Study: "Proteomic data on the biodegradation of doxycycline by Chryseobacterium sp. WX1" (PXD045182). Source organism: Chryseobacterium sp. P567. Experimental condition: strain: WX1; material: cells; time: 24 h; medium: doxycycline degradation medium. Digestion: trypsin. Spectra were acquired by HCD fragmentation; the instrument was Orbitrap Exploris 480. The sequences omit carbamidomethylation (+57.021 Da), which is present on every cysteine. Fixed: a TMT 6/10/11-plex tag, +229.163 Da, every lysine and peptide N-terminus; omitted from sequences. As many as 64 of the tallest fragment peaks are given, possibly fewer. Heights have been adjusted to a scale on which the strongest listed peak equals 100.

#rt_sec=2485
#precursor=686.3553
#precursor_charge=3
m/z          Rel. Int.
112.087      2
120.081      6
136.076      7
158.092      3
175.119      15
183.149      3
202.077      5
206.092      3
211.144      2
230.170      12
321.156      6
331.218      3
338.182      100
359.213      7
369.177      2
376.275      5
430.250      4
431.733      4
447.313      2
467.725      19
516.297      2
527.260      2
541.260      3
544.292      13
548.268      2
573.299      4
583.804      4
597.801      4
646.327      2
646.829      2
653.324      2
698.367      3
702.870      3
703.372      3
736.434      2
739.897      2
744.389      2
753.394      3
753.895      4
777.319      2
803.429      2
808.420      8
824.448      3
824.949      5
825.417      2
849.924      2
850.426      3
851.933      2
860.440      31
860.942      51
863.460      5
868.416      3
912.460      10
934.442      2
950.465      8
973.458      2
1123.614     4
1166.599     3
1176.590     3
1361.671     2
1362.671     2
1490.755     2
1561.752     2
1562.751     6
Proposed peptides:
1) EANPGVDFLPLTVDYR and a sodium ion in place of a proton (+21.982 Da), position not fixed by the fragments (0.90)
Observed mass: 2056.044 Da
Fragment ions: 175.119 -> y1; 338.182 -> y2; 653.324 -> y5; 863.460 -> y7; 1123.614 -> y9; 849.924 -> y15 2+; 359.213 -> b1; 430.250 -> b2; 544.292 -> b3; 698.367 -> b5; 934.442 -> b7; 158.092 -> y1-NH3; 321.156 -> y2-NH3; 1176.590 -> b9-H2O; 331.218 -> a1; 516.297 -> a3; 183.149 -> internal LP-CO; 211.144 -> internal LP; 112.087 -> imm(R-NH3); 120.081 -> imm(F); 136.076 -> imm(Y); 230.170 -> tag ion; 850.426 -> y15 2+ isotope